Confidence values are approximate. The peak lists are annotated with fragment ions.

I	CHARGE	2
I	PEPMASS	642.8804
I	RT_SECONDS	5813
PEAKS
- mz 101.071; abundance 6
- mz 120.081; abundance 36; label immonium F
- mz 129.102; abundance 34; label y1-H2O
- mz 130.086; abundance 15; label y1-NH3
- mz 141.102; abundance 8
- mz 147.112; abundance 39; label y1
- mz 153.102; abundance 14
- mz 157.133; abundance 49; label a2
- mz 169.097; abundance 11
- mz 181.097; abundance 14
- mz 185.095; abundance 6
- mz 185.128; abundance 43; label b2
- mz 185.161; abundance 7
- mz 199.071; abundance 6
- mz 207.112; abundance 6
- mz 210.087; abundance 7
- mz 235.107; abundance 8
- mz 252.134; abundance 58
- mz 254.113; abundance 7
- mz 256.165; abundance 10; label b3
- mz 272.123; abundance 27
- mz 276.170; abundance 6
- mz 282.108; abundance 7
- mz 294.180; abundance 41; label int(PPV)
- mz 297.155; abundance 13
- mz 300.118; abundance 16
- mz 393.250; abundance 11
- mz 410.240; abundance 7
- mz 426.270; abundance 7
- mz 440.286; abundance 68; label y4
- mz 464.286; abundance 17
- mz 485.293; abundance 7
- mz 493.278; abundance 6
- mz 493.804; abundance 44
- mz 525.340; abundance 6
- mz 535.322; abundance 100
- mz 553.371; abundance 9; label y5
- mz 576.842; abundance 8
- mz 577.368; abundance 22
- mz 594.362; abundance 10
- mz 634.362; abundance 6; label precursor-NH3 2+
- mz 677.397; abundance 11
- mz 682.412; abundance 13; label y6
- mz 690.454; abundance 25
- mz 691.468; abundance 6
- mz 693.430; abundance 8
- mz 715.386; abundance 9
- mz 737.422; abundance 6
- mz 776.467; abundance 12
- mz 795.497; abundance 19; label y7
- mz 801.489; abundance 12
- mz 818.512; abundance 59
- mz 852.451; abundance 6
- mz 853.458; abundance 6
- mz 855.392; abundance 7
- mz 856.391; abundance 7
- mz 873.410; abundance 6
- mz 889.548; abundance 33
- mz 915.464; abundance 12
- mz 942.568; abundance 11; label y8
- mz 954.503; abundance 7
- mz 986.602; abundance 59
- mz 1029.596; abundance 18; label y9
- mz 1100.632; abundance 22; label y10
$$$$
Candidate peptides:
* ALASFLELPPVK (confidence 0.99)
Mods: none; Chemical formula: C62H101N13O16; Observed mass: 1283.746 Da; Stretches of unproven order: A1-L2, P9-V11

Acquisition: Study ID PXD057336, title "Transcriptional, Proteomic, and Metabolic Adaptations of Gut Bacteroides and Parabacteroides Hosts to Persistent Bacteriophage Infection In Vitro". The enzyme used for digestion was trypsin. Acquisition details: instrument Orbitrap Exploris 480, fragmentation HCD.